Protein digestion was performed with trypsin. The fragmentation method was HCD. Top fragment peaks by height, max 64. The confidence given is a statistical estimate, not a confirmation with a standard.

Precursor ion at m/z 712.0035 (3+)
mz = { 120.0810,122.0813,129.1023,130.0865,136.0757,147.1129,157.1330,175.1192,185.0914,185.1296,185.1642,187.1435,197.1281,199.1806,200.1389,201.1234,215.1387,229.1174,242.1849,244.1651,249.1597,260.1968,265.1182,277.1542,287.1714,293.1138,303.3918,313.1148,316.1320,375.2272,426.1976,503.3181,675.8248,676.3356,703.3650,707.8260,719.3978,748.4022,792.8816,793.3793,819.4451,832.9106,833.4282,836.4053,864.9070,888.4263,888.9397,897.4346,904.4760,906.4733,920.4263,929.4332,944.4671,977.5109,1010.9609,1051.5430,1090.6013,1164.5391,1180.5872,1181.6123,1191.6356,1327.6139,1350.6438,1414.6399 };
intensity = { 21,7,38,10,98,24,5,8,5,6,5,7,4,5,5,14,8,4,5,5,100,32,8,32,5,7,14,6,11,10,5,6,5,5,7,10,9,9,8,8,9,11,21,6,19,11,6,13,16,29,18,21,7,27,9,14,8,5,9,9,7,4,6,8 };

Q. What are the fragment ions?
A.
m/z 120.0810: F immonium
m/z 129.1023: y_1-H2O
m/z 130.0865: y_1-NH3
m/z 136.0757: Y immonium
m/z 147.1129: y_1
m/z 201.1234: int. LS
m/z 229.1174: int. DL
m/z 242.1849: y_2-H2O
m/z 249.1597: a_2
m/z 260.1968: y_2
m/z 265.1182: int. YE-CO
m/z 277.1542: b_2
m/z 293.1138: int. YE
m/z 375.2272: y_3
m/z 503.3181: y_4
m/z 707.8260: y_12++
m/z 719.3978: y_6
m/z 792.8816: y_14++
m/z 793.3793: y_14++ iso1
m/z 833.4282: y_7
m/z 836.4053: y_15++
m/z 864.9070: y_16++
m/z 920.4263: b_9-H2O
m/z 929.4332: y_17++
m/z 1010.9609: y_18++
m/z 1327.6139: y_11
m/z 1414.6399: y_12

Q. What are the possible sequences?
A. LYEGSGLSMEFSNSEKDLK (confident)